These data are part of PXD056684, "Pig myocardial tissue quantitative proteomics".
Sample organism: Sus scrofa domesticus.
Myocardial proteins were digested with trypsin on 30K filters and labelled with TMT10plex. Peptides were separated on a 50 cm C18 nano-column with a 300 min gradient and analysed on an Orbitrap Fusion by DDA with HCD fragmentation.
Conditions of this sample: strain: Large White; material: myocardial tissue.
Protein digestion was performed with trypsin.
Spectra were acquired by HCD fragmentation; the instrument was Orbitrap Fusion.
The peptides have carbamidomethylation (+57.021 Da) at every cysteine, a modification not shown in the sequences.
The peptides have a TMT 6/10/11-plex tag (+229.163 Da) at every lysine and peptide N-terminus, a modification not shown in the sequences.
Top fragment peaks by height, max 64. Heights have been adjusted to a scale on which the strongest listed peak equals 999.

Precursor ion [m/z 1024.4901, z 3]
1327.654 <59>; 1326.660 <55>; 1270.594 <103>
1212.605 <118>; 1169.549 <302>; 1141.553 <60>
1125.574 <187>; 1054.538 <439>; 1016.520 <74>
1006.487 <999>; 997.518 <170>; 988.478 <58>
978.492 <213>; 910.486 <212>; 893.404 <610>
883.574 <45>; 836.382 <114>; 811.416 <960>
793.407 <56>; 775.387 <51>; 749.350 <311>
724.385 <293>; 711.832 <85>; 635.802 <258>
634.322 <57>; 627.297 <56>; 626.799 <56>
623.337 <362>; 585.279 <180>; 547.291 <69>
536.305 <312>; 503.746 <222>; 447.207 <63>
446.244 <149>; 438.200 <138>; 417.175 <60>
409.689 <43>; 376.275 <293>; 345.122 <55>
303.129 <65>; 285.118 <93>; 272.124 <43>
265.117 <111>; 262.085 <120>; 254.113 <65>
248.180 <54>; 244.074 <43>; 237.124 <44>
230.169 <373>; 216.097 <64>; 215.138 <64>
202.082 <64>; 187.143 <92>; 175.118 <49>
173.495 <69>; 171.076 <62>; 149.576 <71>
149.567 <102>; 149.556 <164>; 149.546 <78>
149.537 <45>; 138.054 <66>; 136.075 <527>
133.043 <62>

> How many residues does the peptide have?
Its length is 25 residues.

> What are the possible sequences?
TDTSDSGLYTCTITNSAGSVSTSCK (firm, 99%)

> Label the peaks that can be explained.
ion	m/z
y(1)	376.28
y(2)	536.31
y(3)	623.34
y(4)	724.39
y(5)	811.42
y(6)	910.49
y(7)	997.52
y(8)	1054.54
y(9)	1125.57
y(10)	1212.61
y(11)	1326.66
b(2)	446.24
b(3)	547.29
b(4)	634.32
b(5)	749.35
b(6)	836.38
b(7)	893.40
b(8)	1006.49
b(9)	1169.55
b(10)	1270.59
y(5)-H2O	793.41
b(8)-H2O	988.48
a(8)	978.49
a(9)	1141.55
int. TI-CO	187.14
int. NS	202.08
int. TI	215.14
int. TN	216.10
int. YT-CO	237.12
int. TC-H2O	244.07
int. TC	262.09
int. YT	265.12
int. TNS-H2O	285.12
int. TNS	303.13
imm C(cam)	133.04
imm Y	136.08
cleaved tag	230.17
y(11) iso1	1327.65

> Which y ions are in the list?
y1, y2, y3, y4, y5, y6, y7, y8, y9, y10 and y11.

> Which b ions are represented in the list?
b2, b3, b4, b5, b6, b7, b8, b9 and b10.

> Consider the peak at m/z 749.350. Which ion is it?
For m/z 749.350, the assignment is b(5): the first 5 residues (TDTSD), charge 1+.